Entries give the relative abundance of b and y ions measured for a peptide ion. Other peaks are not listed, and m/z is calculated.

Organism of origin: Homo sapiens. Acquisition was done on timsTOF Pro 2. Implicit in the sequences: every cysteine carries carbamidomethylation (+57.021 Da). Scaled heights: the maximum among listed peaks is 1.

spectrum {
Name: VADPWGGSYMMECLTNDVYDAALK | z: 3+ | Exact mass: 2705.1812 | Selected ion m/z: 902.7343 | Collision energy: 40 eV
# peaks
286.140 0.521 "b3"
331.234 0.650 "y3"
517.298 0.406 "y5"
569.272 0.447 "b5"
626.293 0.577 "b6"
680.361 1.000 "y6"
683.315 0.504 "b7"
770.347 0.480 "b8"
779.430 0.382 "y7"
894.457 0.390 "y8"
933.410 0.642 "b9"
1008.500 0.496 "y9"
1109.547 0.504 "y10"
1222.631 0.268 "y11"
1268.545 0.398 "y22++"
}

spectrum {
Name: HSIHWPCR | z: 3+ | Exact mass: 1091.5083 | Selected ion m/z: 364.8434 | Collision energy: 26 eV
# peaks
225.098 0.403 "b2"
309.644 0.034 "y4++"
335.150 0.194 "y2"
338.182 0.361 "b3"
378.174 0.388 "y5++"
432.202 1.000 "y3"
475.241 0.179 "b4"
478.232 0.403 "y7++"
618.282 0.327 "y4"
755.341 0.171 "y5"
}

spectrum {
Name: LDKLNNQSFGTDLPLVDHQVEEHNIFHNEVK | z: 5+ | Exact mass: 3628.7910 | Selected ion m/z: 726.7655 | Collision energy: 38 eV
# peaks
349.695 0.574 "b6++"
375.224 0.316 "y3"
470.297 0.445 "b4"
489.267 0.542 "y4"
530.775 0.865 "b9++"
569.294 0.426 "y9++"
584.340 0.123 "b5"
626.326 0.516 "y5"
667.323 0.632 "b12++"
698.336 0.290 "y11++"
698.383 0.277 "b6"
772.391 0.626 "b14++"
773.394 0.787 "y6"
811.900 0.684 "y13++"
826.442 0.155 "b7"
880.429 0.568 "y14++"
886.478 0.310 "y7"
913.474 0.394 "b8"
937.943 0.245 "y15++"
987.477 1.000 "y16++"
1000.521 0.671 "y8"
1004.510 0.574 "b18++"
1044.019 0.749 "y17++"
1060.542 0.142 "b9"
1092.545 0.852 "y18++"
1137.580 0.697 "y9"
1149.087 0.155 "y19++"
1206.601 0.368 "y20++"
1257.125 0.219 "y21++"
1333.638 0.368 "b12"
1359.170 0.297 "y23++"
}

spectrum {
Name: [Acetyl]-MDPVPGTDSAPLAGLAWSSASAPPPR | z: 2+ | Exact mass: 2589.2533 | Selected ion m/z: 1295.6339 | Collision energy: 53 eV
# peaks
369.224 0.455 "y3"
386.138 0.313 "b3"
466.277 1.000 "y4"
485.206 0.612 "b4"
537.314 0.560 "y5"
624.346 0.410 "y6"
740.328 0.261 "b7"
855.355 0.537 "b8"
869.448 0.679 "y9"
1013.424 0.448 "b10"
1055.527 0.709 "y10"
1126.564 0.448 "y11"
1239.648 0.067 "y12"
1294.598 0.343 "b13"
1296.670 0.612 "y13"
1480.791 0.321 "y15"
1577.844 0.597 "y16"
}

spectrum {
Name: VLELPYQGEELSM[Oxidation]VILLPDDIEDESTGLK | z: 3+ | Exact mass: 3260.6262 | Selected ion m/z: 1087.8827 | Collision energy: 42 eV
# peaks
213.160 0.732 "b2"
342.202 1.000 "b3"
455.286 0.761 "b4"
659.804 0.863 "y12++"
715.403 0.420 "b6"
716.346 0.587 "y13++"
749.368 0.631 "y7"
829.430 0.370 "y15++"
843.461 0.427 "b7"
878.964 0.573 "y16++"
900.483 0.341 "b8"
1029.525 0.326 "b9"
1106.521 0.515 "y10"
1318.601 0.790 "y12"
1431.685 0.565 "y13"
}

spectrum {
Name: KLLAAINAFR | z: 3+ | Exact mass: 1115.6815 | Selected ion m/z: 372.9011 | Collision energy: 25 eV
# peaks
242.186 0.330 "b2"
322.187 0.306 "y2"
355.270 0.313 "b3"
393.224 0.364 "y3"
426.307 0.252 "b4"
497.345 0.603 "b5"
507.267 1.000 "y4"
610.429 0.252 "b6"
620.352 0.242 "y5"
724.472 0.222 "b7"
762.426 0.151 "y7"
}

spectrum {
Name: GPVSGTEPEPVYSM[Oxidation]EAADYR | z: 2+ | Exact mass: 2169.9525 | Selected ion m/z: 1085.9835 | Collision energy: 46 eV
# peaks
499.251 0.398 "b6"
595.283 1.000 "y5"
628.294 0.871 "b7"
854.389 0.527 "b9"
951.442 0.097 "b10"
1121.457 0.893 "y9"
1220.525 0.097 "y10"
1317.578 0.570 "y11"
}

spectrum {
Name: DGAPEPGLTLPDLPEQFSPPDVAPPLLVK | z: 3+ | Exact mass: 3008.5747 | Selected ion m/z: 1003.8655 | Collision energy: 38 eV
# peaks
470.188 0.240 "b5"
573.350 1.000 "y11++"
666.455 0.222 "y6"
737.346 0.407 "b8"
737.492 0.253 "y7"
836.560 0.267 "y8"
951.478 0.199 "b10"
1030.059 0.231 "y19++"
1048.531 0.231 "b11"
1048.640 0.371 "y10"
1145.693 0.199 "y11"
1232.725 0.299 "y12"
1270.704 0.385 "y24++"
1276.642 0.154 "b13"
1379.793 0.158 "y13"
}

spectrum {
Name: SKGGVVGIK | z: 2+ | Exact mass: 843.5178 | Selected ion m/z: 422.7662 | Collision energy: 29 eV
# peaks
416.287 0.571 "y4"
429.246 0.597 "b5"
528.314 1.000 "b6"
572.377 0.370 "y6"
585.336 0.714 "b7"
629.398 0.723 "y7"
757.493 0.521 "y8"
}

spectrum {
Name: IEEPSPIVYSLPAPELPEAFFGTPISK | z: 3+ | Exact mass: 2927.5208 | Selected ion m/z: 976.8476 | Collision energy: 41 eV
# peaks
372.177 0.353 "b3"
444.282 0.713 "y4"
545.329 0.390 "y5"
602.351 0.419 "y6"
749.419 0.603 "y7"
766.398 0.287 "b7"
766.903 0.787 "y14++"
802.422 0.493 "y15++"
850.948 1.000 "y16++"
865.467 0.346 "b8"
907.490 0.544 "y17++"
951.006 0.529 "y18++"
967.525 0.427 "y9"
1028.530 0.169 "b9"
1193.620 0.169 "y11"
1228.646 0.529 "b11"
1230.657 0.382 "y23++"
1396.736 0.463 "b13"
}

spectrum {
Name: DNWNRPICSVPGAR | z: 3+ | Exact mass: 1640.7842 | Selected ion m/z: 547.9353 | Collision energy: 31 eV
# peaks
200.619 0.441 "y4++"
303.178 0.348 "y3"
400.230 1.000 "y4"
416.156 0.256 "b3"
499.299 0.407 "y5"
528.738 0.407 "b8++"
556.803 0.563 "y10++"
586.331 0.307 "y6"
613.825 0.515 "y11++"
686.300 0.370 "b5"
706.864 0.470 "y12++"
746.361 0.411 "y7"
763.886 0.433 "y13++"
783.353 0.404 "b6"
859.445 0.196 "y8"
896.437 0.133 "b7"
956.498 0.185 "y9"
1056.468 0.119 "b8"
1143.500 0.193 "b9"
1242.568 0.170 "b10"
}